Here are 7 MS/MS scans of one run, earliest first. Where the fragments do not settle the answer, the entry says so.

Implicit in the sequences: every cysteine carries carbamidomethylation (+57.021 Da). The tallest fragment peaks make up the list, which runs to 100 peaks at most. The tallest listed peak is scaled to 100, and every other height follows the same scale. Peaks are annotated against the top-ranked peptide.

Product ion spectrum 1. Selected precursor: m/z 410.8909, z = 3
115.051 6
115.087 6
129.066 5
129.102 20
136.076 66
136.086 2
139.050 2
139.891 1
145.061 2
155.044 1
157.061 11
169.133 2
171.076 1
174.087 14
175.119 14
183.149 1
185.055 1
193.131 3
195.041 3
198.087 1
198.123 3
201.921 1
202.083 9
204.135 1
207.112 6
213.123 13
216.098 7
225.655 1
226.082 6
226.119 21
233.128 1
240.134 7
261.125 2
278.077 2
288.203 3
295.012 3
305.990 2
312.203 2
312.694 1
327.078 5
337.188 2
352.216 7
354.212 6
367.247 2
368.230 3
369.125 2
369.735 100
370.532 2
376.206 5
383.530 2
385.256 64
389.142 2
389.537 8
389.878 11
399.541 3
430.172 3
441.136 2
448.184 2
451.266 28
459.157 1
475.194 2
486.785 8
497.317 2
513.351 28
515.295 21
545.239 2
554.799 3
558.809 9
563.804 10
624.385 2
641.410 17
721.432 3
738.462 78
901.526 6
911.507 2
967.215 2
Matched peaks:
175.12	y1 +R
288.20	y2 +L
385.26	y3 +P
193.13	y3^2+
513.35	y4 +K
641.41	y5 +Q
738.46	y6 +P
369.74	y6^2+
901.53	y7 +Y
451.27	y7^2+
486.79	y8^2+ +A
515.30	y9^2+ +G
558.81	y10^2+ +S
202.08	b2 +NS
367.25	y3-18
368.23	y3-17
624.39	y5-17
312.69	y5-17^2+
721.43	y6-17
185.06	b2-17
475.19	b5-18
174.09	a2
129.07	GA internal
145.06	SG internal
198.09	SGA-18 internal
198.12	PQ-28 internal
216.10	SGA internal
226.12	PQ internal
233.13	YP-28 internal
261.13	YP internal
354.21	PQK internal
136.08	immonium Y
Proposed sequence: NSGAYPQKPLR
Assignment confidence: 99%
Could also be: none
Modified residues: none
Molecular formula: C54H87N17O16
Error: -0.6 ppm
Intensity explained: 75%
Protein: SH2 domain-containing protein 4A (SH2D4A, Q9H788)
Residues the ladder does not order: none

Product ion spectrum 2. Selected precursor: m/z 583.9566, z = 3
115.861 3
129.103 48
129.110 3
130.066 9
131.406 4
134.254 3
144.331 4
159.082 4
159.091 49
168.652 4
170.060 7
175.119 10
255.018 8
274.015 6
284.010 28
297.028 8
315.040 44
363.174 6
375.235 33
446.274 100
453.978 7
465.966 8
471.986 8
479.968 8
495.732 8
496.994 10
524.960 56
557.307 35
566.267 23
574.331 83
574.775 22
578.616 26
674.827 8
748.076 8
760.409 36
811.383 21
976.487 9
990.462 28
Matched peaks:
175.12	y1 +R
375.24	y3 +SL
446.27	y4 +A
574.33	y5 +Q
760.41	y6 +W
976.49	y8 +SE
674.83	y11^2+ +KED
811.38	y13^2+ +SW
990.46	b8
495.73	b8^2+
557.31	y5-17
159.09	immonium W
Proposed sequence: KSWKEDSEWQASLR
Assignment confidence: 99%
Could also be: none
Modified residues: none
Molecular formula: C77H116N22O25
Error: -0.1 ppm
Intensity explained: 54%
Protein: SH2 domain-containing protein 4A (SH2D4A, Q9H788)
Residues the ladder does not order: S2-W3, K4-D6, S7-E8, S12-L13

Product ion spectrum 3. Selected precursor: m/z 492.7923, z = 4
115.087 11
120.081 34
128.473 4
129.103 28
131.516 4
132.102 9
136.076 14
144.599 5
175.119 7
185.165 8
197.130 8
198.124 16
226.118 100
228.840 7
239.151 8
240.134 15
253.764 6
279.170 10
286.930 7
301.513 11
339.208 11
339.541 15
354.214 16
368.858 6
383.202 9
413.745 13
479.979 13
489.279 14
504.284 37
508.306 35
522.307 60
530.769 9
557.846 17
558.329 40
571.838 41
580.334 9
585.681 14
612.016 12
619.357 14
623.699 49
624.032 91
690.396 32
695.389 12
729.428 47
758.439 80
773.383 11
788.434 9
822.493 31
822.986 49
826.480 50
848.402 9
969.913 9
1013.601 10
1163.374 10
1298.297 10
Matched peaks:
132.10	y1 +L
279.17	y2 +F
504.28	y4 +PQ
729.43	y6 +PK
826.48	y7 +P
413.75	y7^2+
758.44	y13^2+
822.49	y14^2+ +K
623.70	y16^3+ +PQ
197.13	b2 +VP
571.84	b10^2+
354.21	PQK internal
383.20	PER internal
690.40	PERPPL internal
695.39	PPKPQF internal
120.08	immonium F
624.03	y16^3+ M+1
Proposed sequence: VPQKPERPPLPPKPQFL
Assignment confidence: 99%
Could also be: none
Modified residues: none
Molecular formula: C94H150N24O22
Error: +2.3 ppm
Intensity explained: 47%
Protein: SH2 domain-containing protein 4A (SH2D4A, Q9H788)
Residues the ladder does not order: P5-L10, P12-K13, P14-Q15

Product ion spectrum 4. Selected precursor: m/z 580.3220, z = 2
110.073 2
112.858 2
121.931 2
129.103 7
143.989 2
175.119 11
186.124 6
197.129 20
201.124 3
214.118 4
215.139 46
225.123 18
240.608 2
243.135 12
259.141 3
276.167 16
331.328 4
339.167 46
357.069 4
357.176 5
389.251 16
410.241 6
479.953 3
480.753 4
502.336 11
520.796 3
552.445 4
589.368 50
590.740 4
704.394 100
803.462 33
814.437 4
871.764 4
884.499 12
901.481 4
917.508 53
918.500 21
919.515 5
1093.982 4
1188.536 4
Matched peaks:
175.12	y1 +R
276.17	y2 +T
389.25	y3 +I
502.34	y4 +L
589.37	y5 +S
704.39	y6 +D
803.46	y7 +V
917.51	y8 +N
243.14	b2 +EL
357.18	b3 +N
259.14	y2-17
225.12	b2-18
339.17	b3-18
215.14	a2
186.12	NV-28 internal
201.12	SL internal
214.12	NV internal
Proposed sequence: ELNVDSLITR
Assignment confidence: 99%
Could also be: none
Modified residues: none
Molecular formula: C49H86N14O18
Error: +4.3 ppm
Intensity explained: 78%
Protein: Serine/threonine-protein phosphatase PP1-beta catalytic subunit (PPP1CB, P62140)
Residues the ladder does not order: E1-L2

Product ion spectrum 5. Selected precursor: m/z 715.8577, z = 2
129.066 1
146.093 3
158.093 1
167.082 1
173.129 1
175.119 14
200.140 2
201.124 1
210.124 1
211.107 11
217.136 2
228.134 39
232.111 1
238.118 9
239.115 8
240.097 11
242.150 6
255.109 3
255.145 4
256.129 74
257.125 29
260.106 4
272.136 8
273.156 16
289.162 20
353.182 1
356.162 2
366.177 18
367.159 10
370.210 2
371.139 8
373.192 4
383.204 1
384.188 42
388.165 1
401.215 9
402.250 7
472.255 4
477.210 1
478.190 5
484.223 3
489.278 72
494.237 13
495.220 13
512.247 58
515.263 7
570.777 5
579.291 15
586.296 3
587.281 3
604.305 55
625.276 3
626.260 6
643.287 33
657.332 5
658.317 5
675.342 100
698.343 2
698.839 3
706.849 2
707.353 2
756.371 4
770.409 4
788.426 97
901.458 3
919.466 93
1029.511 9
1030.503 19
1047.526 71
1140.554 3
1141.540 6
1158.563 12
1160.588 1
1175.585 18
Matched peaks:
175.12	y1 +R
289.16	y2 +N
402.25	y3 +I
489.28	y4 +S
158.09	y1-17
272.14	y2-17
472.26	y4-17
625.28	b5-17
706.85	prec-18^2+
707.35	prec-17^2+
Proposed sequence: (carb)-VLQEEYHSINR
Assignment confidence: 50%
Could also be: something unlisted - 50%

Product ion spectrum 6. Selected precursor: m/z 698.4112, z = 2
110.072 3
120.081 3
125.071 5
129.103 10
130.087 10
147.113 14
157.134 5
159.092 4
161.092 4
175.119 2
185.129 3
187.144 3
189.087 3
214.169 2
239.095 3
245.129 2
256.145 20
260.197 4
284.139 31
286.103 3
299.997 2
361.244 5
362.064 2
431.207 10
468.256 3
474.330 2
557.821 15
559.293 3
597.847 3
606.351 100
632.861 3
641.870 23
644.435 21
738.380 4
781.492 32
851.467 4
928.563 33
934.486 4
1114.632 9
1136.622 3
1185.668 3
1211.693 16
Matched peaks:
147.11	y1 +K
260.20	y2 +L
361.24	y3 +T
474.33	y4 +L
644.44	y6 +GI
781.49	y7 +H
928.56	y8 +F
1114.63	y9 +W
557.82	y9^2+
1211.69	y10 +P
606.35	y10^2+
641.87	y11^2+ +A
185.13	b2 +IA
468.26	b4 +PW
1136.62	b10
129.10	y1-18
130.09	y1-17
632.86	y11-18^2+
157.13	a2
256.15	PW-28 internal
284.14	PW internal
431.21	PWF internal
110.07	immonium H
120.08	immonium F
159.09	immonium W
Proposed sequence: IAPWFHGILTLK
Assignment confidence: 99%
Could also be: none
Modified residues: none
Molecular formula: C70H106N16O14
Error: +0.3 ppm
Intensity explained: 88%
Protein: SH2 domain-containing protein 4A (SH2D4A, Q9H788)
Residues the ladder does not order: G7-I8

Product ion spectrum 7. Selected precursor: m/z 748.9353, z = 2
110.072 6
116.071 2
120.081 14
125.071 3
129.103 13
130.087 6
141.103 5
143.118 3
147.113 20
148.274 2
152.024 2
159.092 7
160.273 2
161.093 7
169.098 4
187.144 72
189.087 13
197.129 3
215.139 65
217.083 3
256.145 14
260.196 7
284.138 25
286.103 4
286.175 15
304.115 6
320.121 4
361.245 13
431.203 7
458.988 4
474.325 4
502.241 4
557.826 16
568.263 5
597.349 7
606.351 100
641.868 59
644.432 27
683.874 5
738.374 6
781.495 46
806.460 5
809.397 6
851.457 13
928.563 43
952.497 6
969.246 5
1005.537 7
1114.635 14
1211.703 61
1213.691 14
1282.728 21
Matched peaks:
147.11	y1 +K
260.20	y2 +L
361.25	y3 +T
474.33	y4 +L
644.43	y6 +GI
781.50	y7 +H
928.56	y8 +F
1114.64	y9 +W
557.83	y9^2+
1211.70	y10 +P
606.35	y10^2+
1282.73	y11 +A
641.87	y11^2+
215.14	b2 +TI
286.18	b3 +A
129.10	y1-18
130.09	y1-17
597.35	y10-18^2+
197.13	b2-18
1005.54	b9-18
187.14	a2
141.10	AP-28 internal
169.10	AP internal
256.15	PW-28 internal
284.14	PW internal
502.24	APWF internal
568.26	PWFH internal
738.37	PWFHGI internal
110.07	immonium H
120.08	immonium F
159.09	immonium W
Proposed sequence: TIAPWFHGILTLK
Assignment confidence: 99%
Could also be: none
Modified residues: none
Molecular formula: C74H113N17O16
Error: +0.6 ppm
Intensity explained: 86%
Protein: SH2 domain-containing protein 4A (SH2D4A, Q9H788)
Residues the ladder does not order: T1-I2, G8-I9

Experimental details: Derived from Homo sapiens. Dissociation method: HCD.